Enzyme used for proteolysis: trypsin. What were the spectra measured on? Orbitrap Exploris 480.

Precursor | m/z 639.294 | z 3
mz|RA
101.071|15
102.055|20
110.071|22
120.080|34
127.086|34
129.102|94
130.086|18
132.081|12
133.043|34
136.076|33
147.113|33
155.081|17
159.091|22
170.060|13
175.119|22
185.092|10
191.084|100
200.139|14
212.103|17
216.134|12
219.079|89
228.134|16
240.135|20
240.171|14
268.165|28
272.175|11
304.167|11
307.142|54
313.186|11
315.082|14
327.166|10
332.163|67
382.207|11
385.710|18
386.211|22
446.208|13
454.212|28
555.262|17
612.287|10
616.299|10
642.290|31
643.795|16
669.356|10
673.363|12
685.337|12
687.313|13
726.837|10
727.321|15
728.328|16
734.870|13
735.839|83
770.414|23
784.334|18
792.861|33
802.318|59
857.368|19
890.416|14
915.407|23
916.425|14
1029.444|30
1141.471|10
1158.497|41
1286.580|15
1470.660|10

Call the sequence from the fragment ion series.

Precursor record: m/z 639.294 | charge 3+ | neutral mass 1914.860 Da.

Stepping through the y ions from the C-terminus, beginning from water plus a proton (19.018):
y1 147.113: +128.095 = K
y2 307.142: +160.029 = C(+57.02)
y3 454.212: +147.070 = F
y4 555.262: +101.050 = T
y5 642.290: +87.028 = S
y6 802.318: +160.028 = C(+57.02)
y7 915.407: +113.089 = L/I
y8 1029.444: +114.037 = N
y9 1158.497: +129.053 = E
y10 1286.580: +128.083 = K
y12 1470.660: +184.080 = maybe P + S; order not shown
Mass difference, last y ion to MH+: 445.21 = an unresolved gap

For the b series, read from the N-terminus and start from a proton (1.007):
b2 219.079: +218.072 = maybe A + M(+15.99), or M + S; order not shown
b3 332.163: +113.084 = L/I
b4 446.208: +114.045 = N

Sequence with mass gaps: <gap 218.072>LN<gap 184.080>KENLC[+57.0215]STFC[+57.0215]K. Leu and Ile weigh the same, so both are written L.

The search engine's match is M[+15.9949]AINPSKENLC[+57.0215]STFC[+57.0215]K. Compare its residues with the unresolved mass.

The gap of 218.072 is M[+15.9949]A, calculated 218.073.
The gap of 184.080 is PS, calculated 184.085.
Peptide mass: 1914.864 Da (calculated).

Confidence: 99%
Fragment ions:
immonium E	102.055
immonium F	120.080
y1-H2O	129.102
y1-NH3	130.086
immonium C(cam)	133.043
y1	147.113
b2-CH4SO	155.081
internal PS	185.092
a2	191.084
internal IN-CO	200.139
internal NP	212.103
internal SK	216.134
b2	219.079
internal IN	228.134
b3-CH4SO	268.165
a3	304.167
y2	307.142
internal PSK	313.186
b3	332.163
b4-CH4SO	382.207
b4	446.208
y3	454.212
y4	555.262
b6-H2O	612.287
y5	642.290
y10 2+	643.795
internal PSKENL	669.356
y11 2+	687.313
y12-H2O 2+	726.837
y12-NH3 2+	727.321
y12 2+	735.839
y13-NH3 2+	784.334
y13 2+	792.861
y6	802.318
y7	915.407
y8	1029.444
y9-NH3	1141.471
y9	1158.497
y10	1286.580
y12	1470.660